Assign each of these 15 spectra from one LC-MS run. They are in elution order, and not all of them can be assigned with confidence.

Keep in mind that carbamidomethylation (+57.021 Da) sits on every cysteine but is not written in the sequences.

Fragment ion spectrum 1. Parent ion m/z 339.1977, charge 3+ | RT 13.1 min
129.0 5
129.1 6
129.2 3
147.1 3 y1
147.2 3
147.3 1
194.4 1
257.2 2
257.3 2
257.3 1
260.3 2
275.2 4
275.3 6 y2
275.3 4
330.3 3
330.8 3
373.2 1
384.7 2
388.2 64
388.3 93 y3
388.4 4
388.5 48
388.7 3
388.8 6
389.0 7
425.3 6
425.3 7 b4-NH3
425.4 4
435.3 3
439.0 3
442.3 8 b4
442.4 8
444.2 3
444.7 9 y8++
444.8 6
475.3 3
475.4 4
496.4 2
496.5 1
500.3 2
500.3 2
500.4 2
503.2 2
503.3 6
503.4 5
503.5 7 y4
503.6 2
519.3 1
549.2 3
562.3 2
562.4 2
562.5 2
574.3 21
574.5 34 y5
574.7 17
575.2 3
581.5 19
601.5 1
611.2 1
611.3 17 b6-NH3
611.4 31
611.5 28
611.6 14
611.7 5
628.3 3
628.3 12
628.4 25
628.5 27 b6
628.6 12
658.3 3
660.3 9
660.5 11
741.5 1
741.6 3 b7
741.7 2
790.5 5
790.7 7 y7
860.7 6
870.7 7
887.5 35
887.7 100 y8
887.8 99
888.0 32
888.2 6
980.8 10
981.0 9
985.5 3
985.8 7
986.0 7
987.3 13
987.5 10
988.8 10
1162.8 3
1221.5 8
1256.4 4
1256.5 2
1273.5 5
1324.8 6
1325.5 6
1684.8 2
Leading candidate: KPSEADIKK
How sure: firm
Elemental formula: C44H78N12O15
Precursor error: +0.3 ppm
Intensity explained: 29%
Backbone bonds with an ion: 7 of 8
Protein: Uncharacterized protein (TS59_0409, A0AAE2JTR3)
Residues whose order the peaks leave open: S3-E4

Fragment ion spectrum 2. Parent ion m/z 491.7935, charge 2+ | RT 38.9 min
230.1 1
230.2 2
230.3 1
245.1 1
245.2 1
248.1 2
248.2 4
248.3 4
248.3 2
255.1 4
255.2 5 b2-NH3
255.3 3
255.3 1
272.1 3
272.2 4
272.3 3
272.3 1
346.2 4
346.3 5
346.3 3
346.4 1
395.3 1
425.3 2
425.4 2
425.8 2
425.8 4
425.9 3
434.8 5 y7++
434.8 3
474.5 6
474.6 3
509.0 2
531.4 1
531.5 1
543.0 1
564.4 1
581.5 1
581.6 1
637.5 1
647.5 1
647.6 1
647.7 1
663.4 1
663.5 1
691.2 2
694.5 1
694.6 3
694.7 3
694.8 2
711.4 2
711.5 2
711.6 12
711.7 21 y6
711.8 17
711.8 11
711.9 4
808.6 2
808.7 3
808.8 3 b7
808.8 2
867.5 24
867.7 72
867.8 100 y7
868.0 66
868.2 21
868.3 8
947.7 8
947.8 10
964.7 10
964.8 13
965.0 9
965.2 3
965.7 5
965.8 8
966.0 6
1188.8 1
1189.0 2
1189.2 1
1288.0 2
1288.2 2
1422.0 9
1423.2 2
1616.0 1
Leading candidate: DRPVLLNR
How sure: good
Elemental formula: C42H75N15O12
Precursor error: +0.5 ppm
Intensity explained: 23%
Backbone bonds with an ion: 3 of 7
Residues whose order the peaks leave open: P3-N7

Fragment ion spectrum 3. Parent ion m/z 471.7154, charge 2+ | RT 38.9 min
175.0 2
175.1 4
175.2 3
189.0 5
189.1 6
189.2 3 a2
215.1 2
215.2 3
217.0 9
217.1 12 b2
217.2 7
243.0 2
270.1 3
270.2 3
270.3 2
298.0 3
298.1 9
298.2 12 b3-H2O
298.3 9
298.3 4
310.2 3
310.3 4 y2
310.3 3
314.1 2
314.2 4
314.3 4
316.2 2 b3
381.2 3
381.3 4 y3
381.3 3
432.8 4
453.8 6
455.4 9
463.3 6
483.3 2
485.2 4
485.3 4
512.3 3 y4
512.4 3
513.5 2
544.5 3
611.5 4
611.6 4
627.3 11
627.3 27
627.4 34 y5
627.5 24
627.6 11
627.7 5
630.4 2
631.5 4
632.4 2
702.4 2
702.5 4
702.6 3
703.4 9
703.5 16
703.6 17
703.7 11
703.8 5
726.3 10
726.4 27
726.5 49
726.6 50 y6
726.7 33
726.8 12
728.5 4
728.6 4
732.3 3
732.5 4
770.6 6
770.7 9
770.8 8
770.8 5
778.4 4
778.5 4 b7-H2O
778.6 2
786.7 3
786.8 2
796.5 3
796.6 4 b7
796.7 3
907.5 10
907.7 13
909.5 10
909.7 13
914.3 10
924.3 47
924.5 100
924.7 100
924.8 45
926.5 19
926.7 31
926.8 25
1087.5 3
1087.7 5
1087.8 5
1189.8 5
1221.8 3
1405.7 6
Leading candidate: DTVDMAYK
How sure: good
Elemental formula: C40H63N9O15S
Precursor error: -0.2 ppm
Intensity explained: 12%
Backbone bonds with an ion: 6 of 7
Protein: L-lactate dehydrogenase (ldh, P62054)
Residues whose order the peaks leave open: D1-T2

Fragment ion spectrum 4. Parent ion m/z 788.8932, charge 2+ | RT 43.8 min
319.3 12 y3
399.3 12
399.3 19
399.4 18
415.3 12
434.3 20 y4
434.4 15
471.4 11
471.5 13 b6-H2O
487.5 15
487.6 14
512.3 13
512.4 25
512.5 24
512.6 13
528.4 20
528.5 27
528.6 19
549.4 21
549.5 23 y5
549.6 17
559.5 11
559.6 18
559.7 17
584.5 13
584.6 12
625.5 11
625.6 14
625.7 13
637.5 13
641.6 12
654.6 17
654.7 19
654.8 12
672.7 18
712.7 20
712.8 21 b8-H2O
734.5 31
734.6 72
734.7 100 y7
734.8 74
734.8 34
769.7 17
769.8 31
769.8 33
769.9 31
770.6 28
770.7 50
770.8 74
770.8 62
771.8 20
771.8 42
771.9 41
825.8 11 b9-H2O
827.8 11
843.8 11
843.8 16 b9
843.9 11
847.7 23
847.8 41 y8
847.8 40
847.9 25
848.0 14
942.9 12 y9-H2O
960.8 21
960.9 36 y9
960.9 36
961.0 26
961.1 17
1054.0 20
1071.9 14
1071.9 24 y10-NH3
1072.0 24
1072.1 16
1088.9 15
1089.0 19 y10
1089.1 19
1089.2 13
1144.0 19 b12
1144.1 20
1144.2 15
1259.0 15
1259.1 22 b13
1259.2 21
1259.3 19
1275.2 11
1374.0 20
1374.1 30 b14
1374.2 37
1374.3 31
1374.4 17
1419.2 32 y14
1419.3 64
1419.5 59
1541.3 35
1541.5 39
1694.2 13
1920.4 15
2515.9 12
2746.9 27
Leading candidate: SAGSSVQLLGKDDDGK
How sure: good
Elemental formula: C64H109N19O27
Precursor error: -1.4 ppm
Intensity explained: 19%
Backbone bonds with an ion: 9 of 15
Protein: Large ribosomal subunit protein uL2 (rplB, Q6MSM8)
Residues whose order the peaks leave open: S1-A2, G3-V6, G10-K11, G15-K16

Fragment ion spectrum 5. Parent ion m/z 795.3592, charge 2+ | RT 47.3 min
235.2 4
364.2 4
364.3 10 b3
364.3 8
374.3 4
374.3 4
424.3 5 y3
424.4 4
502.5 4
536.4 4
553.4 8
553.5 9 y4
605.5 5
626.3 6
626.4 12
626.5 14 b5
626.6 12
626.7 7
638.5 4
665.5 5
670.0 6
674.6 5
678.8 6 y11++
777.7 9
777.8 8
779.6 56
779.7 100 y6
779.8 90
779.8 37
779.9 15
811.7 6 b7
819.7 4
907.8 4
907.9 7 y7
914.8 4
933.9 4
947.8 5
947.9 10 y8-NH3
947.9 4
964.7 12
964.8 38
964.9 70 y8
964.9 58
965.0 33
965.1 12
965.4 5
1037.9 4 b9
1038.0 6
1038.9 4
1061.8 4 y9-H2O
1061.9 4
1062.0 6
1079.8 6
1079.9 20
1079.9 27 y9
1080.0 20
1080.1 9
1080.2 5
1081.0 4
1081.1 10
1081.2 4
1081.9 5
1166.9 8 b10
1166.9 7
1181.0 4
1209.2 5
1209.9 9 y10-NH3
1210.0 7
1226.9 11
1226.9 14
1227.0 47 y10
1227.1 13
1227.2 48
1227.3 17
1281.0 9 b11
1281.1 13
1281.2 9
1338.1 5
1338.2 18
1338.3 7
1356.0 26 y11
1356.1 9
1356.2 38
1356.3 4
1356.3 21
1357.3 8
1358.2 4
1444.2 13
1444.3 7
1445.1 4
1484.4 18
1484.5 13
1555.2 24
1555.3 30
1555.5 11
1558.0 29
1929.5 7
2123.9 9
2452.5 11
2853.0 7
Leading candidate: AYEFDGKPEENYK
How sure: good
Elemental formula: C72H100N16O25
Precursor error: -0.4 ppm
Intensity explained: 26%
Backbone bonds with an ion: 9 of 12
Protein: Elongation factor G (fusA, Q6MU82)
Residues whose order the peaks leave open: A1-Y2, P8-E9, Y12-K13

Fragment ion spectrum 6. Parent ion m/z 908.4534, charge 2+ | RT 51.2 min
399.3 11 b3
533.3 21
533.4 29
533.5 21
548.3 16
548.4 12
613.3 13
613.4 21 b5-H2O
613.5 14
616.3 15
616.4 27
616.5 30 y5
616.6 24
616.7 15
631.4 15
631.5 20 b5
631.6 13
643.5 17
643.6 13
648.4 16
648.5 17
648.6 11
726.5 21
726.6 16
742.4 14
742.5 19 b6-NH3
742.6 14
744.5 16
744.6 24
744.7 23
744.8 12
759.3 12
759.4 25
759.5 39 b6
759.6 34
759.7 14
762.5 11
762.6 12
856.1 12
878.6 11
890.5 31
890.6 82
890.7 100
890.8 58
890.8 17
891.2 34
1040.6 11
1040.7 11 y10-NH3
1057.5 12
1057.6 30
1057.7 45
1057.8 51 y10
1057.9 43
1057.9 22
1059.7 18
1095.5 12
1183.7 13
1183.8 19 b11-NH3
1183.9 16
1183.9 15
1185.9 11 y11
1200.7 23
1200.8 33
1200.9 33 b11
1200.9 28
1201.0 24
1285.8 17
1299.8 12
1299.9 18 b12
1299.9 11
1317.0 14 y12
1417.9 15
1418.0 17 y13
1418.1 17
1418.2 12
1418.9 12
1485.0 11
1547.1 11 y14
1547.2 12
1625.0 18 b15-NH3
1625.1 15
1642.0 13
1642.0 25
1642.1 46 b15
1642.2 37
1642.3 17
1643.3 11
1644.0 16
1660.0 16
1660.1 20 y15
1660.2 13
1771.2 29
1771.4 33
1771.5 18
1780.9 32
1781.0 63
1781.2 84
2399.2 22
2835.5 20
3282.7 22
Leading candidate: RIETMQPGSAEVNVER
How sure: good
Elemental formula: C74H126N24O27S
Precursor error: -1.2 ppm
Intensity explained: 18%
Backbone bonds with an ion: 9 of 15
Protein: Lon protease (lon, Q6MTF4)
Residues whose order the peaks leave open: P7-E11, N13-E15

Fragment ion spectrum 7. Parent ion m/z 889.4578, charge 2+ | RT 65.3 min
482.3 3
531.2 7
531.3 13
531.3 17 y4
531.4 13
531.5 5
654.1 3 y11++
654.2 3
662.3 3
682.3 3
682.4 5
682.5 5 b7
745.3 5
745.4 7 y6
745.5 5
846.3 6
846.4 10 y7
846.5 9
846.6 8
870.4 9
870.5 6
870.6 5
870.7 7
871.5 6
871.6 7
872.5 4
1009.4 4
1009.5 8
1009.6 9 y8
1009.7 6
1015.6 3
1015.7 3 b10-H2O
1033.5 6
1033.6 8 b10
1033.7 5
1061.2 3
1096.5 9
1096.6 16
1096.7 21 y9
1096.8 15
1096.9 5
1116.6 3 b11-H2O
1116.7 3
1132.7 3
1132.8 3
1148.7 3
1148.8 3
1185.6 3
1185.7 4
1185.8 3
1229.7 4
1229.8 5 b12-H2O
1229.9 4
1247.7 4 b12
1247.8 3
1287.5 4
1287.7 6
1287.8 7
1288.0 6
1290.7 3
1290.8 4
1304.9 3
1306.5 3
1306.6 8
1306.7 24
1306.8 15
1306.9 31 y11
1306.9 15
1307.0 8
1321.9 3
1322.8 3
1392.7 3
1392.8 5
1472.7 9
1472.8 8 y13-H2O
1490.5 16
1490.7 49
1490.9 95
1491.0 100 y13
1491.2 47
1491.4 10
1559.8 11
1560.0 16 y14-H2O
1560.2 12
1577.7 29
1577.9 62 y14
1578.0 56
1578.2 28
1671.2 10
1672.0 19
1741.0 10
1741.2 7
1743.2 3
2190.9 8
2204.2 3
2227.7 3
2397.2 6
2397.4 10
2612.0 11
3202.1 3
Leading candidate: SLSPSPISYTTINNQR
How sure: firm
Elemental formula: C76H124N22O27
Precursor error: +0.2 ppm
Intensity explained: 28%
Backbone bonds with an ion: 8 of 15
Protein: Methionyl-tRNA formyltransferase (fmt, Q6MTF8)
Residues whose order the peaks leave open: S1-L2, P4-S5, P6-I7, T11-I12, N13-R16

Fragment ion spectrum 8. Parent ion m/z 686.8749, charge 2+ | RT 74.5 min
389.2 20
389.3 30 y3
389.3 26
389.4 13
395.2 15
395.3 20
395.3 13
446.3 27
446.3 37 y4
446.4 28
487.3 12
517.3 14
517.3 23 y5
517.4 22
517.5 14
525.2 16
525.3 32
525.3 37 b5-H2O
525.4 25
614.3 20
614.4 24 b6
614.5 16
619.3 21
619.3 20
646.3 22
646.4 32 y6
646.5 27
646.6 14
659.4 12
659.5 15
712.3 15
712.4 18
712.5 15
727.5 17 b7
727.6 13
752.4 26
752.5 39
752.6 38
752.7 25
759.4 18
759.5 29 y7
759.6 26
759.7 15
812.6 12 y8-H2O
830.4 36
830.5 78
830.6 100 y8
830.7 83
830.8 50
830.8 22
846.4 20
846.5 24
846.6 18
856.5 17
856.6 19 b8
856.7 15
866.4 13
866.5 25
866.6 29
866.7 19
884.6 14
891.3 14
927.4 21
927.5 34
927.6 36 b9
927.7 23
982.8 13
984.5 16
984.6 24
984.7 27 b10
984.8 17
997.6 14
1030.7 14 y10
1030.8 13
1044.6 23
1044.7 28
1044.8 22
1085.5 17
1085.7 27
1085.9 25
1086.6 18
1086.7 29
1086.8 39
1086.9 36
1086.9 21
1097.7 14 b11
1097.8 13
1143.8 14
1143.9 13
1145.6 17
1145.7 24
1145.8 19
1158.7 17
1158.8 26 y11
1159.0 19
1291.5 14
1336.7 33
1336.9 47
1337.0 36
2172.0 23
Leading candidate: DVQSIALEAGLTR
How sure: good
Elemental formula: C58H101N17O21
Precursor error: -0.4 ppm
Intensity explained: 20%
Backbone bonds with an ion: 9 of 12
Protein: Chromosome partition protein Smc (smc, A0AAE2EHZ2)
Residues whose order the peaks leave open: D1-V2, S4-I5, T12-R13

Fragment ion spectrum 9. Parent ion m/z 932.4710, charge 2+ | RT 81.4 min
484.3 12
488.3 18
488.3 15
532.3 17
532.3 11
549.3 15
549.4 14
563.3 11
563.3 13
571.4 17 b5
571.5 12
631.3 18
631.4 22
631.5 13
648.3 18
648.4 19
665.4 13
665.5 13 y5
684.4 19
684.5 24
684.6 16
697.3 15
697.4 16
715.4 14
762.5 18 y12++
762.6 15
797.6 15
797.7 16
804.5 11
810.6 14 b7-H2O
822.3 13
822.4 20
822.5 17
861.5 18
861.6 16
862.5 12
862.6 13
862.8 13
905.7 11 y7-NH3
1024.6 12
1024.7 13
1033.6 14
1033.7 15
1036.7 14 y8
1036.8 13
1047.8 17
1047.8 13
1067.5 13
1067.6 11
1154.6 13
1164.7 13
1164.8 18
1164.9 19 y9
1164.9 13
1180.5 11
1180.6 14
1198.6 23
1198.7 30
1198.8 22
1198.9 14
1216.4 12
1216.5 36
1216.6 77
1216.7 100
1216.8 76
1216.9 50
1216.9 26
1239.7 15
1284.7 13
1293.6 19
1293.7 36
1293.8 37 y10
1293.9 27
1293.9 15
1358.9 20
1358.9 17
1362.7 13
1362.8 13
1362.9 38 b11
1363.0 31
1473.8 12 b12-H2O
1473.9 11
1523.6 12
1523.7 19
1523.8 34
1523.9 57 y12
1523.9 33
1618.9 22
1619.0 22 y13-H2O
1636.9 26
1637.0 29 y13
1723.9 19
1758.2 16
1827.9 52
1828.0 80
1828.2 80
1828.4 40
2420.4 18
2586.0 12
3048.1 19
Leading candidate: NLITEEQNQEYELLK
How sure: good
Elemental formula: C81H130N20O30
Precursor error: +0.7 ppm
Intensity explained: 14%
Backbone bonds with an ion: 7 of 14
Protein: Uncharacterized protein (TS59_0411, A0AAE2EHX7)
Residues whose order the peaks leave open: N1-L2, T4-E5, N8-E10, E12-K15

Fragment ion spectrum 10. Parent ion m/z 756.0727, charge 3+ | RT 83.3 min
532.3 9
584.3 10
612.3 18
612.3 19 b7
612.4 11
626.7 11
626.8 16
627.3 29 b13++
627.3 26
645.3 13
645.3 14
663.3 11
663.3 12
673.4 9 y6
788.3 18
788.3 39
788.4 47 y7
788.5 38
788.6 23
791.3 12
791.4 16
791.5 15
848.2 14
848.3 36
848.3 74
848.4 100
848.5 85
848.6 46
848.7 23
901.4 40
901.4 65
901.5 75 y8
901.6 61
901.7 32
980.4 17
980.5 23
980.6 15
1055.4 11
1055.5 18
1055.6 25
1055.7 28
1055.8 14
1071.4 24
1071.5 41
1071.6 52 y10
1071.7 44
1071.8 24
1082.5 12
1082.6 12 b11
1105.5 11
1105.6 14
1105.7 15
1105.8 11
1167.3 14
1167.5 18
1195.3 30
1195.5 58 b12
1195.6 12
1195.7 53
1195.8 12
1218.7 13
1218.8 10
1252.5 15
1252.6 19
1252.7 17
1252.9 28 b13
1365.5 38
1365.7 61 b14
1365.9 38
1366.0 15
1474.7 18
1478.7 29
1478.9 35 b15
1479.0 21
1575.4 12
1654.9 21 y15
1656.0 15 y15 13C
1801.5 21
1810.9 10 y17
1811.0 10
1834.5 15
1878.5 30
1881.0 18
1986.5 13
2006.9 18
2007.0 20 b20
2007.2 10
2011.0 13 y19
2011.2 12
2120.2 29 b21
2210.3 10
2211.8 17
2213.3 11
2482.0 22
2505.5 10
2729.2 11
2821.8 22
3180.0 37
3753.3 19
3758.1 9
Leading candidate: AAIEAGVNNQNIGIIDNGEILK
How sure: good
Elemental formula: C97H164N28O34
Precursor error: -0.1 ppm
Intensity explained: 22%
Backbone bonds with an ion: 11 of 21
Protein: Metallo-beta-lactamase superfamily protein (TS59_0332, A0AAE2EJF7)
Residues whose order the peaks leave open: A1-I3, E4-A5, G6-V7, N8-N11, N17-I20

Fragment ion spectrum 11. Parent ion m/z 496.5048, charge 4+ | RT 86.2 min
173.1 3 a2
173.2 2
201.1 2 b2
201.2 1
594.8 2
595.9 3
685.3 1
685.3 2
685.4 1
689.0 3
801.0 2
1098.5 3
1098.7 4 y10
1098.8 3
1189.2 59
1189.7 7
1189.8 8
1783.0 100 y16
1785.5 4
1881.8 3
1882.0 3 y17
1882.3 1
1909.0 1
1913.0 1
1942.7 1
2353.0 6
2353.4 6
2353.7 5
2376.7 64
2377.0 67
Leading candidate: TVGFDHIDIPTGHELGFK
How sure: tentative

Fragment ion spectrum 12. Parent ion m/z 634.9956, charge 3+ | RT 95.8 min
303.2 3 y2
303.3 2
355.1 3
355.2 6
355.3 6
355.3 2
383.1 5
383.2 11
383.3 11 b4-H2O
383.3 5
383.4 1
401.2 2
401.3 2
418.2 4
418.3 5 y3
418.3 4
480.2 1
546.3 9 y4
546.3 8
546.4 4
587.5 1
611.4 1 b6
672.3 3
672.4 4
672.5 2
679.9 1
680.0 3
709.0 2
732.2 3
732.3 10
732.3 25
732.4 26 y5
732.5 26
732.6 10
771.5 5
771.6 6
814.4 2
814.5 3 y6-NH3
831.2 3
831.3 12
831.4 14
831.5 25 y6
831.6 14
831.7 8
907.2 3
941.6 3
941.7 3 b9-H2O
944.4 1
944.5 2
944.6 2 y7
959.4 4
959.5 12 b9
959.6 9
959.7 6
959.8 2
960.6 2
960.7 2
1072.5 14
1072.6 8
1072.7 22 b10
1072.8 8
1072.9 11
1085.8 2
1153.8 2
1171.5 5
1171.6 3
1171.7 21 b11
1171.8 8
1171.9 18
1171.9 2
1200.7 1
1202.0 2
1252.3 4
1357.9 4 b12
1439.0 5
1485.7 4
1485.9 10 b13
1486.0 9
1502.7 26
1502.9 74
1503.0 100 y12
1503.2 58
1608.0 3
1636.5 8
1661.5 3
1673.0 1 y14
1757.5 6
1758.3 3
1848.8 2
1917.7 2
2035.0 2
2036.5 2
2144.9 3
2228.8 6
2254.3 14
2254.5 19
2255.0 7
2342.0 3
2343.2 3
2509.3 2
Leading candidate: ETGLPIYNAIVWQDQR
How sure: firm
Elemental formula: C86H131N23O26
Precursor error: +0.7 ppm
Intensity explained: 30%
Backbone bonds with an ion: 9 of 15
Protein: Glycerol kinase (glpK, Q6MTY7)
Residues whose order the peaks leave open: E1-T2, G3-L4, P5-I6, Y7-A9, Q15-R16

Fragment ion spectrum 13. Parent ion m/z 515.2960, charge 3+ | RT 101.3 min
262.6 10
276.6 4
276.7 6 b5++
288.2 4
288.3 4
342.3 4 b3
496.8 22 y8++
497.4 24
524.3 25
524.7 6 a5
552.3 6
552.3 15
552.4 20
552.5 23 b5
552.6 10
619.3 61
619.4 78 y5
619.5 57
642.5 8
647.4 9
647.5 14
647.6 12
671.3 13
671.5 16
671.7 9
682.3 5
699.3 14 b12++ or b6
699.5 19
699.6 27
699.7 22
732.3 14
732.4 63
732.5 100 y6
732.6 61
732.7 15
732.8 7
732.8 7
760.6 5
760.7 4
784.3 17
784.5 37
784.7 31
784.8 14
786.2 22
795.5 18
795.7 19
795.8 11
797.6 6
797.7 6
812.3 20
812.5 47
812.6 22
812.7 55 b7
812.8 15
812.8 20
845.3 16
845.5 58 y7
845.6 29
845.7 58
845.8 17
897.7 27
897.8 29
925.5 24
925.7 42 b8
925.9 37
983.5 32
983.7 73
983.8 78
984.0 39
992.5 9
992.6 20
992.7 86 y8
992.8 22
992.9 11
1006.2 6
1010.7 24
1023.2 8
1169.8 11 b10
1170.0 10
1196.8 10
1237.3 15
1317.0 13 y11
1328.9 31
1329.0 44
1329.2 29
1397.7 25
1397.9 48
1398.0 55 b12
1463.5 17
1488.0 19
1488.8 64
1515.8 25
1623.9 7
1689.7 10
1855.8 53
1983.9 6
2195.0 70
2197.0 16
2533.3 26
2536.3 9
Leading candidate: VKNPLFLLDEIDK
How sure: good
Elemental formula: C72H118N16O21
Precursor error: +0.3 ppm
Intensity explained: 23%
Backbone bonds with an ion: 8 of 12
Protein: Lon protease (lon, Q6MTF4)
Residues whose order the peaks leave open: V1-K2, P4-L5, D9-E10, I11-D12

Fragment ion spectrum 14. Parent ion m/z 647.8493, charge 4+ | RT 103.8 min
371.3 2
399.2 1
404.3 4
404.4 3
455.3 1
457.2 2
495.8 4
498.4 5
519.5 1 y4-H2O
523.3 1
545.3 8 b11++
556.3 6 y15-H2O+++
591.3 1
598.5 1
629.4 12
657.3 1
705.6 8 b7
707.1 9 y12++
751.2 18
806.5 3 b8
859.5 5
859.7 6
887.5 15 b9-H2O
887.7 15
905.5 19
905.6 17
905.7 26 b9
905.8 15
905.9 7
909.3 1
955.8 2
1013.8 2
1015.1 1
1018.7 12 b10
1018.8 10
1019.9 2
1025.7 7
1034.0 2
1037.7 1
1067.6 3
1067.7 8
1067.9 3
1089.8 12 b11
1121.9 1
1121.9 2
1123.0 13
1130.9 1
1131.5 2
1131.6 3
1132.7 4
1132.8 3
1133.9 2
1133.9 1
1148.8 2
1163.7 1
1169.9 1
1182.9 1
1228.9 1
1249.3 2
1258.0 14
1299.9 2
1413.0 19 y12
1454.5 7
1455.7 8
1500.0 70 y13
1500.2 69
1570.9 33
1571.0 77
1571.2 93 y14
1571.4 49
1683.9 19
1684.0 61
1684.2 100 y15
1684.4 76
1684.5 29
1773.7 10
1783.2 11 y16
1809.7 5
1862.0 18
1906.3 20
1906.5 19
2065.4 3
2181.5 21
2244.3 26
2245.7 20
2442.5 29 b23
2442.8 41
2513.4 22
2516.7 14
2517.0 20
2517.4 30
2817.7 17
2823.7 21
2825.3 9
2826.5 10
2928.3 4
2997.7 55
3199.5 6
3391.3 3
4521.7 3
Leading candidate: KSGFDGITVIASNPVDVITHVYQK
How sure: good
Elemental formula: C117H186N30O36
Precursor error: +1.3 ppm
Intensity explained: 29%
Backbone bonds with an ion: 7 of 23
Protein: L-lactate dehydrogenase (ldh, P62054)
Residues whose order the peaks leave open: K1-I7, N13-Q23

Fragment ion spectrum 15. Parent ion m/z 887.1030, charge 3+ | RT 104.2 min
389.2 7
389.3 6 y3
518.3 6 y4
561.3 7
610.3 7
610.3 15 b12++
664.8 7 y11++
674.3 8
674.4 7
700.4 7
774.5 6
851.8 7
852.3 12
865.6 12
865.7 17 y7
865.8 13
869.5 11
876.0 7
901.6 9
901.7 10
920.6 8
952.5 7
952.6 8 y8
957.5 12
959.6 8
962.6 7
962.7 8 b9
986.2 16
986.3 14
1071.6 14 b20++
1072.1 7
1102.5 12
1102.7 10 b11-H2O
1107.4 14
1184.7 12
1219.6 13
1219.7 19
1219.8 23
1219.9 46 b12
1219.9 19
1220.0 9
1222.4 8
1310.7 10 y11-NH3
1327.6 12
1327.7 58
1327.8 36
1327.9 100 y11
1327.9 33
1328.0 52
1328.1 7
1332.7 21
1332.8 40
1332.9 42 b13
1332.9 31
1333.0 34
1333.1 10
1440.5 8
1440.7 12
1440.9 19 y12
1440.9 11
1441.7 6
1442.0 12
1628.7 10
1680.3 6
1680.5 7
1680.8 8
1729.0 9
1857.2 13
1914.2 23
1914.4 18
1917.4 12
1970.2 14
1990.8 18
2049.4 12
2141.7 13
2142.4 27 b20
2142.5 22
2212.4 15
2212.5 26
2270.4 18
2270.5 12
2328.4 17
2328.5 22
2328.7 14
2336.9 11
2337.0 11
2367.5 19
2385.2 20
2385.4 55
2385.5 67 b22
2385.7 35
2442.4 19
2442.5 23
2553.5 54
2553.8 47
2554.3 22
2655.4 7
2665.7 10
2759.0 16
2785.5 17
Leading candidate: FPESTMLGVSAVIPDYSYLAENQK
How sure: good
Elemental formula: C120H183N27O39S
Precursor error: -0.6 ppm
Intensity explained: 22%
Backbone bonds with an ion: 8 of 23
Protein: Ribonuclease J (rnjA, A0AAE2EID4)
Residues whose order the peaks leave open: F1-V9, S10-V12, P14-Y16, Y18-A20, Q23-K24

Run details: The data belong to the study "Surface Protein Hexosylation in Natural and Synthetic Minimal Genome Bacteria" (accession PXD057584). Organisms in this study: Mycoplasmoides genitalium G37 and Mycoplasma mycoides subsp. capri str. GM12. Conditions of this sample: strain: JCVI-Syn3A; material: membrane-enriched cell fraction; genotype: synthetic minimal genome; medium: SP4 medium with 3 mg/mL maltose; time: stationary phase; extract: trypsin/Lys-C digest, C18 cleanup. Digestion enzyme: trypsin. The experiment used LTQ Orbitrap Velos Pro as its mass spectrometer. MS2 resolution: low (0.5 m/z tolerance).